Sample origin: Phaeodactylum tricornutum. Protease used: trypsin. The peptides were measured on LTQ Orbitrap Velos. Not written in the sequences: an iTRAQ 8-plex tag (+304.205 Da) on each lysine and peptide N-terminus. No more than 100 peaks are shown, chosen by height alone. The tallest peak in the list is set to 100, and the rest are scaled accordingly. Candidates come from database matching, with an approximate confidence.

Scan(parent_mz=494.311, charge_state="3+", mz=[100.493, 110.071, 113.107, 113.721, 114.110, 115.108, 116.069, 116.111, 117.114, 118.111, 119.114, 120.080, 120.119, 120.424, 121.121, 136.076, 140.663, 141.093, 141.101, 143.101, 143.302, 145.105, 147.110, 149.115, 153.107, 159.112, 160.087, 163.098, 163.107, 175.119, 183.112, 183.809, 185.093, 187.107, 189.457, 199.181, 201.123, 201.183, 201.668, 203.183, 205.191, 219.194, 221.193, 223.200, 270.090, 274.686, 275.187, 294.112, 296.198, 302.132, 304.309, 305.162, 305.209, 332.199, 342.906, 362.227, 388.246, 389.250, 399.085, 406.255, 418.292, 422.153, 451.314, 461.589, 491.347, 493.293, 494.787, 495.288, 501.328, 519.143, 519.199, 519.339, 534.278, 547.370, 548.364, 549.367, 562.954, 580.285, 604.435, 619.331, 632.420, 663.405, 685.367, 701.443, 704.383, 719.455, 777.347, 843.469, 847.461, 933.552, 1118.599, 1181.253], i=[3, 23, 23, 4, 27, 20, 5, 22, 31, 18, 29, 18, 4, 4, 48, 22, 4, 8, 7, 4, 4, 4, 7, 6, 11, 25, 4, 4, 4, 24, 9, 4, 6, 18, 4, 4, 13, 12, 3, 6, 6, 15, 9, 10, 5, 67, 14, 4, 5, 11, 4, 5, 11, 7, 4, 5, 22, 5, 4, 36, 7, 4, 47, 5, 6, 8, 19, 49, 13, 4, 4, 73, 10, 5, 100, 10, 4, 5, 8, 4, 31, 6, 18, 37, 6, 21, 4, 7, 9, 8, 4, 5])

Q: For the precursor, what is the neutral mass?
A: Using (m/z − 1.00728) × 3, the mass is 1479.911 Da.

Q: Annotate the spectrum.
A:
451.31: y1
548.36: y2
274.69: y2²⁺
332.20: y3²⁺
406.26: b1
519.34: b2
632.42: b3
719.46: b4
933.55: b6
501.33: b2-H2O
701.44: b4-H2O
491.35: a2
604.44: a3
159.11: internal SV-CO
183.11: internal IS-H2O
187.11: internal SV
201.12: internal IS
302.13: internal SVD
305.21: cleaved tag
113.11: reporter ion
114.11: reporter ion
115.11: reporter ion
116.11: reporter ion
117.11: reporter ion
118.11: reporter ion
119.11: reporter ion
120.12: reporter ion
121.12: reporter ion
275.19: y2²⁺ M+1
549.37: y2 M+1

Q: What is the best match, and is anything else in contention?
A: TLISVDPK - confident